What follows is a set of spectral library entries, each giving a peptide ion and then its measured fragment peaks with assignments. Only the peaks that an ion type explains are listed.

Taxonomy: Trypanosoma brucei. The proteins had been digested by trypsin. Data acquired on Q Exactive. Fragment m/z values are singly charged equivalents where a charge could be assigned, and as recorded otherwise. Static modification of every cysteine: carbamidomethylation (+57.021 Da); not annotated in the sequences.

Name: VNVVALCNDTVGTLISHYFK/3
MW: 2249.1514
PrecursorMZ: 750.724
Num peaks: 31
129.103 5 y1-H2O+
133.043 10 imm C(cam)
136.076 5 imm Y
147.113 8 y1+
171.113 5 int. VA
171.149 6 int. VV-CO
186.124 11 a2+
197.092 12 b2-NH3+
199.145 5 int. VV
214.119 100 b2+
270.181 6 int. VVA
294.181 9 y2+
313.187 45 b3+
384.223 7 int. NVVA
388.163 5 int. LCN
390.108 9 int. CND
457.245 9 y3+
594.305 7 y4+
681.336 24 y5+
794.423 13 y6+
907.507 8 y7+
1065.575 49 y9+
1164.644 16 y10+
1265.693 10 y11+
1494.760 8 y13+
1636.774 7 y14-H2O+
1654.791 22 y14+
1767.879 16 y15+
1820.899 5 y16-H2O+
1838.917 18 y16+
1937.977 16 y17+
Assignment confidence: very strong, 99%

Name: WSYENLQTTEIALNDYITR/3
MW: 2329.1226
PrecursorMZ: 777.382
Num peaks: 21
101.072 11 imm Q
102.056 18 imm E
136.076 28 imm Y
159.092 23 imm W
175.120 23 y1+
197.129 19 int. IT-H2O
215.139 13 int. IT
228.135 12 int. NL
274.120 14 b2+
276.166 15 y2+
389.252 11 y3+
552.316 39 y4+
667.344 26 y5+
781.385 100 y6+
793.353 11 b6+
894.470 84 y7+
921.414 11 b7+
965.507 92 y8+
1078.590 24 y9+
1207.635 14 y10+
1234.545 10 b10-H2O+
Assignment confidence: very strong, 99%